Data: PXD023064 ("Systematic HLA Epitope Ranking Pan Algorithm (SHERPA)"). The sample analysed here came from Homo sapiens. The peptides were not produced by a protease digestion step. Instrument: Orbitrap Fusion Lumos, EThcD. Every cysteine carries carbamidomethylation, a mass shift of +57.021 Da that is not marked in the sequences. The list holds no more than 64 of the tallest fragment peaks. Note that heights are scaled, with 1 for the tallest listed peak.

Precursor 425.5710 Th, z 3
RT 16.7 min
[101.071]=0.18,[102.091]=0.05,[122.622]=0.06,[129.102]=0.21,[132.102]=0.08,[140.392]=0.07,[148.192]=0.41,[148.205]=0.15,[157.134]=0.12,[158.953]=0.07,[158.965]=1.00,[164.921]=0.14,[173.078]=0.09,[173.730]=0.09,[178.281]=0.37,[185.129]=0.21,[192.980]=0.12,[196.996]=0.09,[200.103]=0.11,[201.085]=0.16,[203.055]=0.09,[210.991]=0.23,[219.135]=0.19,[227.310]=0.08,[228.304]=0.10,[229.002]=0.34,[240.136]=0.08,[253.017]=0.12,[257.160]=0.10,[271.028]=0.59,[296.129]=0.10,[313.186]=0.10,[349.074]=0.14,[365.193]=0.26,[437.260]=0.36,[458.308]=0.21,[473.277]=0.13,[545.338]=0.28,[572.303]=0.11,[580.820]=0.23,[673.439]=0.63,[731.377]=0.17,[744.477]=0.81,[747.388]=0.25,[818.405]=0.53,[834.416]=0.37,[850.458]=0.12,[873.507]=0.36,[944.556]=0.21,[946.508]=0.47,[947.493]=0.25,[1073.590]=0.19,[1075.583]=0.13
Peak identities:
132.10	y1 +L
219.14	y2 +S
747.39	y7
834.42	y8 +S
731.38	z7
818.41	z8 +S
946.51	z9 +K
185.13	b2 +IA
313.19	b3 +Q
572.30	b11²⁺
458.31	c4
545.34	c5 +S
673.44	c6 +K
744.48	c7 +A
873.51	c8 +E
437.26	c8²⁺
944.56	c9 +A
1073.59	c10 +E
580.82	c11²⁺ +S
365.19	y7-H2O²⁺
157.13	a2
200.10	int(AQ)
201.09	int(AE)
257.16	int(QK)
101.07	Q immonium
Top candidate: IAQKSKAEAESL
Confidence: firm
Modifications: none
Explained intensity: 55%
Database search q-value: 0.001
Protein: Keratin, type II cytoskeletal 1 (KRT1, P04264)
Protein's organism: Homo sapiens
Order not shown by the fragments: I1-A2